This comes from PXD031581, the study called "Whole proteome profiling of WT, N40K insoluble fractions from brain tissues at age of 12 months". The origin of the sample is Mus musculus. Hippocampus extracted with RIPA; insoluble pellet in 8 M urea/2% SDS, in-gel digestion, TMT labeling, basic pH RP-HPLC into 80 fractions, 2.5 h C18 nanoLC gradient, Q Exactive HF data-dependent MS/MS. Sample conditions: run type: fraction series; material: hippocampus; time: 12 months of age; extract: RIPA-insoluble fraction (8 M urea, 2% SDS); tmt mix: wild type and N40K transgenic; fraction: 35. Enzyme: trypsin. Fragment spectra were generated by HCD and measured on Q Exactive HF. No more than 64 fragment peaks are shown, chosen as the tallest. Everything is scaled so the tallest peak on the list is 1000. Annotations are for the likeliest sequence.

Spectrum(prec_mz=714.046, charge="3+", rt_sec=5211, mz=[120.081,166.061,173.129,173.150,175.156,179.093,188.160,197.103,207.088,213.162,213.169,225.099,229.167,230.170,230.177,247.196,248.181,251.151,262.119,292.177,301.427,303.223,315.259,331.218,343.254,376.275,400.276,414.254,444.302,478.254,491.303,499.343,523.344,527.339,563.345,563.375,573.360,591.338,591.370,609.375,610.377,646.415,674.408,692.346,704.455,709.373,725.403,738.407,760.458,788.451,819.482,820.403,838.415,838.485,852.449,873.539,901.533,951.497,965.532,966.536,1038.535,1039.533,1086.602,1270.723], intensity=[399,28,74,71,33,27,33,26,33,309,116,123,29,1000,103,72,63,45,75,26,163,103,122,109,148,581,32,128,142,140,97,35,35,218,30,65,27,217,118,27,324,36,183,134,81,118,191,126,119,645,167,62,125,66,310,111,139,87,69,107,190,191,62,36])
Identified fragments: 120.081 is Imm-F | 230.170 is tag ion | 303.223 is a1+ | 331.218 is b1+ | 376.275 is y1+ | 414.254 is b2-CH4SO+ | 478.254 is b2+ | 491.303 is y2+ | 527.339 is b3-CH4SO+ | 563.345 is a3+ | 591.338 is b3+ | 674.408 is b4-CH4SO+ | 692.346 is y3-NH3+ | 709.373 is y3+ | 738.407 is b4+ | 788.451 is b5-CH4SO+ | 820.403 is y4-H2O+ | 838.415 is y4+ | 852.449 is b5+ | 901.533 is b6-CH4SO+ | 951.497 is y5+ | 965.532 is b6+ | 1038.535 is y6+ | 1039.533 is y6+ iso1
Match: [+229.1629]-TM[+15.9949]LFNIHSLEW[+31.9898]DK[+229.1629], 90%
Modifications: a TMT 6/10/11-plex tag on the N-terminus, oxidation on M2, dioxidation on W11 and a TMT 6/10/11-plex tag on K13; Explained intensity: 61%; Bond coverage: 12 of 12; Neutral mass: 2139.116 Da